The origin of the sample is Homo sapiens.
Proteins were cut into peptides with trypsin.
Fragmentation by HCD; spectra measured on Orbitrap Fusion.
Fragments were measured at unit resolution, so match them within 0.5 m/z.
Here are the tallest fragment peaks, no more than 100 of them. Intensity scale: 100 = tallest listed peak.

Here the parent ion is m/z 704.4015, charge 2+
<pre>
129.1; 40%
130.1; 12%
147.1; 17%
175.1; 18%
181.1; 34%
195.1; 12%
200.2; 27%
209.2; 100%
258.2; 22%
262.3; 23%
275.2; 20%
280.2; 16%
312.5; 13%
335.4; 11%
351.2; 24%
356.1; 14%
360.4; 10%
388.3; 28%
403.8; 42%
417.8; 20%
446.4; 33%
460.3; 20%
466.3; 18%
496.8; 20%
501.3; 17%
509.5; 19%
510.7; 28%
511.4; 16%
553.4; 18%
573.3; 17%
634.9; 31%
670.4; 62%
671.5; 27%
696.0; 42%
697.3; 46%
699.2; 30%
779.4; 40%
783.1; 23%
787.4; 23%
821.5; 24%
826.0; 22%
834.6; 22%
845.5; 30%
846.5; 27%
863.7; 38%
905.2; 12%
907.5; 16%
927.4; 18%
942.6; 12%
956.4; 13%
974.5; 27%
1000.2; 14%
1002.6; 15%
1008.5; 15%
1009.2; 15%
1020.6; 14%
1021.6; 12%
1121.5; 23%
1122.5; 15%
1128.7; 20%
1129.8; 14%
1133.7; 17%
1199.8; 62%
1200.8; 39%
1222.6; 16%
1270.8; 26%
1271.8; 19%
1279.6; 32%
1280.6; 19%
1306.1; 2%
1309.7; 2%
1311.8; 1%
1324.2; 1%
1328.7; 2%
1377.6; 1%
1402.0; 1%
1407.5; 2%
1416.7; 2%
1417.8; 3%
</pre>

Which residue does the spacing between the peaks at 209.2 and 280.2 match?
Observed 71.0, residue mass 71.0, matched to alanine (A).

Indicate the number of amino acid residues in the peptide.
It contains 13 residues.

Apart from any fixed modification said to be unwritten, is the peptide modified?
No, there is none to report.

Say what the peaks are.
y1 +K (147.1), y2 +Q (275.2), y3 +L (388.3), y4 +I (501.3), y8 (942.6), y10 +AD (1128.7), y11 +A (1199.8), y12 +A (1270.8), b2 +HA (209.2), b3 +A (280.2), b4 +A (351.2), b5 +D (466.3), b8 +EAL (779.4), b9 +K (907.5), b10 +I (1020.6), b11 +L (1133.7), y1-H2O (129.1), y2-NH3 (258.2), b3-H2O (262.3), b10-H2O (1002.6), a2 (181.1), y10 isotope (1129.8), y11 isotope (1200.8), y12 isotope (1271.8)

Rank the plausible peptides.
HAAADEALKILQK 99%

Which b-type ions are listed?
b2, b3, b4, b5, b8, b9, b10 and b11.

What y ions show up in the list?
y1, y2, y3, y4, y8, y10, y11 and y12.